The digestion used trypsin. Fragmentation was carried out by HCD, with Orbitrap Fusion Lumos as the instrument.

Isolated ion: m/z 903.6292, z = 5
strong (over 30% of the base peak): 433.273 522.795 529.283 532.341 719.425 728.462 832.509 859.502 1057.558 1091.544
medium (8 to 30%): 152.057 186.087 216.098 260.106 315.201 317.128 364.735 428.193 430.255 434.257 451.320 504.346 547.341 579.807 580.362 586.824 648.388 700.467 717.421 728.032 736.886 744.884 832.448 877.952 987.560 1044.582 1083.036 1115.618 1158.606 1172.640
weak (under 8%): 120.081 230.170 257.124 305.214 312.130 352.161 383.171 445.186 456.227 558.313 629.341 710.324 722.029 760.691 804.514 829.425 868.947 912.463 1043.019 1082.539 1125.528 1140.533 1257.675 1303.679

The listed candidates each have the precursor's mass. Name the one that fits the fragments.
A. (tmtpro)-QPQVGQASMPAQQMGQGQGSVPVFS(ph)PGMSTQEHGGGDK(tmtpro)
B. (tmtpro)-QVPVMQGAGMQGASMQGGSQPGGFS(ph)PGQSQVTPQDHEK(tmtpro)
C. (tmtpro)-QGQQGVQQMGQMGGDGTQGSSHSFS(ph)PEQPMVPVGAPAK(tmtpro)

Option B: (tmtpro)-QVPVMQGAGMQGASMQGGSQPGGFS(ph)PGQSQVTPQDHEK(tmtpro).

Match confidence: very high
Peaks accounted for: [(451.320, "y1"), (580.362, "y2"), (717.421, "y3"), (832.448, "y4"), (1057.558, "y6"), (529.283, "y6²⁺"), (1158.606, "y7"), (579.807, "y7²⁺"), (1257.675, "y8"), (629.341, "y8²⁺"), (736.886, "y10²⁺"), (829.425, "y12²⁺"), (877.952, "y13²⁺"), (1140.533, "y18²⁺"), (760.691, "y18³⁺"), (433.273, "b1"), (532.341, "b2"), (728.462, "b4"), (859.502, "b5"), (987.560, "b6"), (1044.582, "b7"), (1115.618, "b8"), (1172.640, "b9"), (1303.679, "b10"), (868.947, "y13-H2O²⁺"), (912.463, "y14-H3PO4²⁺"), (1043.019, "y17-H3PO4²⁺"), (1091.544, "y18-H3PO4²⁺"), (504.346, "a2"), (700.467, "a4"), (186.087, "int QG"), (216.098, "int SQ"), (257.124, "int QGA"), (260.106, "int MQ"), (317.128, "int MQG"), (456.227, "int PVMQ"), (120.081, "immonium F"), (305.214, "cleaved tag")]